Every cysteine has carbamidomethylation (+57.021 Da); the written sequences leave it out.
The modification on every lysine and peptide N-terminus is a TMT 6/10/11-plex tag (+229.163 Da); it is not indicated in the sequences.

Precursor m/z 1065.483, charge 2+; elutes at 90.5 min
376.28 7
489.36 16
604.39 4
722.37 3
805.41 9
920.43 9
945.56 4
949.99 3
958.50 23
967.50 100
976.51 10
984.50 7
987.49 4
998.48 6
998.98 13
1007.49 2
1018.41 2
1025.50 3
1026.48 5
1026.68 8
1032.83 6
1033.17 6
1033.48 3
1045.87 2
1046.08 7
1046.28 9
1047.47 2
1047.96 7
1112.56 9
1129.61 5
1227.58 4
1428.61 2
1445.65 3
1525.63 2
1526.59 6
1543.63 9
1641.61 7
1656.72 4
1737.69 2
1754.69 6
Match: YNTNT(ph)DS(ph)NNIDIK, strong, 95%
PTMs: phosphorylation on T5 and phosphorylation on S7
Chemical formula: C78[13C]8H140N20[15N]2O36P2
Theoretical neutral mass: 2128.9485 Da
Backbone bonds with an ion: 7 of 12
Annotation: 376.28 [y1] | 489.36 [y2] | 604.39 [y3] | 722.37 [b4] | 805.41 [b5-98] | 920.43 [b6-98] | 945.56 [y6] | 1018.41 [b6] | 1112.56 [y7] | 1129.61 [y8-98] | 1227.58 [y8] | 1428.61 [b10-98] | 1543.63 [b11-98] | 1641.61 [b11] | 1656.72 [b12-98] | 1754.69 [b12]

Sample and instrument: Sampled organism(s): Plasmodium falciparum 3D7. Sample details: strain: 3D7 DiCre PP7-HA:loxP; material: schizonts (saponin-lysed parasite pellet); medium: RPMI 1640 with Albumax II in human erythrocytes; extract: SMOAC phosphopeptide enrichment, basic reversed-phase fractionation; tmt channels: vehicle (DMSO) vs rapamycin-induced PP7 disruption, 5 each; fraction: fraction 4. The protein sample was treated with trypsin for digestion. The instrument was Orbitrap Eclipse, and the fragmentation method was CID.